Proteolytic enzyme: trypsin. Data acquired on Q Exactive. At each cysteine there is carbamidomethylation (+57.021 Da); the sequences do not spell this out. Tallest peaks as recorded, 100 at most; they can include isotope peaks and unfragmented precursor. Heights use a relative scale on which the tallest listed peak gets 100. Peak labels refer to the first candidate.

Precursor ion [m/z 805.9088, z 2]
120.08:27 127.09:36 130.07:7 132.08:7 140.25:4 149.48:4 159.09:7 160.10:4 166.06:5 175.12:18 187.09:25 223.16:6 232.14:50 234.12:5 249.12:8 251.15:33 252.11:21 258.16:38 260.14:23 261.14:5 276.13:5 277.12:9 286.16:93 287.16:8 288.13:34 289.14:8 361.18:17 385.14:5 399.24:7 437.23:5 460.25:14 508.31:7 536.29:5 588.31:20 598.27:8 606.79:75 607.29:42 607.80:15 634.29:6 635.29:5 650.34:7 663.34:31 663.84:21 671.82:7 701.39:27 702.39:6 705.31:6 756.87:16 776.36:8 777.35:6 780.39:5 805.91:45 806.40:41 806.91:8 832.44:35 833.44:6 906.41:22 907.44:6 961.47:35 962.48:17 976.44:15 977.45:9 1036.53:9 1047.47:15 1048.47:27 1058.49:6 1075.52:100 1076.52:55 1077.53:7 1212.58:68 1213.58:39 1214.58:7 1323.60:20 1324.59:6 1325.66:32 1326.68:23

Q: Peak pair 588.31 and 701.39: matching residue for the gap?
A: Subtraction gives 113.08, which matches the residue mass of leucine or isoleucine (L/I) (113.08).

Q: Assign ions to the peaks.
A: 175.12 = y1 +R, 232.14 = y2 +G, 361.18 = y3 +E, 460.25 = y4 +V, 588.31 = y5 +Q, 701.39 = y6 +L, 832.44 = y7 +M, 961.47 = y8 +E, 1075.52 = y9 +N, 1212.58 = y10 +H, 606.79 = y10(2+), 1325.66 = y11 +L, 663.34 = y11(2+), 286.16 = b2 +VW, 399.24 = b3 +L, 536.29 = b4 +H, 650.34 = b5 +N, 1058.49 = y9-17, 598.27 = y10-17(2+), 258.16 = a2, 508.31 = a4, 805.91 = precursor(2+), 223.16 = internal LH-28, 251.15 = internal LH, 252.11 = internal HN, 437.23 = internal WLH, 159.09 = Imm-W, 287.16 = b2 M+1, 607.29 = y10(2+) M+1, 607.80 = y10(2+) M+2, 663.84 = y11(2+) M+1, 702.39 = y6 M+1, 806.40 = precursor(2+) M+1, 833.44 = y7 M+1, 962.48 = y8 M+1, 1076.52 = y9 M+1, 1077.53 = y9 M+2, 1213.58 = y10 M+1, 1214.58 = y10 M+2

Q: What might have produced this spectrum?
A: VWLHNEMLQVEGR - confident, 99%
Apparently also in the isolation window: TWFQAAEAAGDETGR, 2+, precursor 805.37. Ions: 288.13 = b2, 705.31 = y7, 776.36 = y8, 976.44 = y10, 1047.47 = y11